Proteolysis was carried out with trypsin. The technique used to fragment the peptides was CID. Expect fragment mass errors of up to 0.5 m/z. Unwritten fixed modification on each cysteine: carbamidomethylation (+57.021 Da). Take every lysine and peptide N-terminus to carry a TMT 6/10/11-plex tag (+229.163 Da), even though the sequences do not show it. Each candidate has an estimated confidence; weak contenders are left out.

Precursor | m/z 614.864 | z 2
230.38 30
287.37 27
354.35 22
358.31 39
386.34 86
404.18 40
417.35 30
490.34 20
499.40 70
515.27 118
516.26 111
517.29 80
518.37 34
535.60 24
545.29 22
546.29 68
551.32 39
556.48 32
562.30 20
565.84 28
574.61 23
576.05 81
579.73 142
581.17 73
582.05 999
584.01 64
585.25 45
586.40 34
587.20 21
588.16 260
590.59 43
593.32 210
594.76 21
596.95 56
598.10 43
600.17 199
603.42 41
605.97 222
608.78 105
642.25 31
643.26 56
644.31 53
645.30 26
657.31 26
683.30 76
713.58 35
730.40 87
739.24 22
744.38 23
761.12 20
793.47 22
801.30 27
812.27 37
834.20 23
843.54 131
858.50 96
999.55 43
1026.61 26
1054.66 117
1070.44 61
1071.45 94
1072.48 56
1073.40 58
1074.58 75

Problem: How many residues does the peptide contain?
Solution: Peptide length = 11 residues.

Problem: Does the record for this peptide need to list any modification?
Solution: None.

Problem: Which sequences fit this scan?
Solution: GVIGTSGGPVR (99%)

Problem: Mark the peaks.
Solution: 730.40 y8+; 843.54 y9+; 287.37 b1+; 386.34 b2+; 499.40 b3+; 556.48 b4+; 858.50 b8+; 1054.66 b10+; 354.35 y3-NH3+; 358.31 a2+; 605.97 parent-H2O++